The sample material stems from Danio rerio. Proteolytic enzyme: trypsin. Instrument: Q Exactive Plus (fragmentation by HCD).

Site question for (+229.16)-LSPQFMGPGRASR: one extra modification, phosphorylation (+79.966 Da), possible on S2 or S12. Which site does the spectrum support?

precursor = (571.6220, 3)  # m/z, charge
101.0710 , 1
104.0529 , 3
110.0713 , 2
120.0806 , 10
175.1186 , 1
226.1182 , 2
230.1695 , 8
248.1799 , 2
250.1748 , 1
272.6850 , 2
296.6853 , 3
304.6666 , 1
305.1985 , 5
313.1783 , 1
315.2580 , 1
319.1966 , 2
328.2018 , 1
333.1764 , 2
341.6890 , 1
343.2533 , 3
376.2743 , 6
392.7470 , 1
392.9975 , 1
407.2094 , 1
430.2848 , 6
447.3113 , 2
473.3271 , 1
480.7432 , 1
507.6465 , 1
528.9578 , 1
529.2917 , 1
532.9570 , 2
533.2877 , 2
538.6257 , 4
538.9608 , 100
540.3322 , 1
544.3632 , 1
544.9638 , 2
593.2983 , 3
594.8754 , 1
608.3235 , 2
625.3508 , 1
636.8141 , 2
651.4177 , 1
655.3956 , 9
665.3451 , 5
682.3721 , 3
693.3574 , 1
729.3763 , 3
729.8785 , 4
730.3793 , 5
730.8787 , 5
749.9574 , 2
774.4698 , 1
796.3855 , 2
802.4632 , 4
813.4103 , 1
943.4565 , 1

When tested against b2 at 430.2848, b4 at 655.3956 and b5 at 802.4632, the placement at S12 holds and the placement at S2 does not. The residue carrying it is S12: (+229.16)-LSPQFMGPGRAS(+79.97)R.

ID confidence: firm, 99%
Labelled peaks: 175.1186 y1; 343.2533 b1; 430.2848 b2; 655.3956 b4; 802.4632 b5; 625.3508 y6-98; 313.1783 y6-98(2+); 682.3721 y7-98; 341.6890 y7-98(2+); 813.4103 y8-98; 407.2094 y8-98(2+); 480.7432 y9-98(2+); 593.2983 y11-98(2+); 636.8141 y12-98(2+); 315.2580 a1; 774.4698 a5; 538.9608 precursor-98(3+); 226.1182 int PQ; 101.0710 imm(Q); 104.0529 imm(M); 120.0806 imm(F); 230.1695 whole tag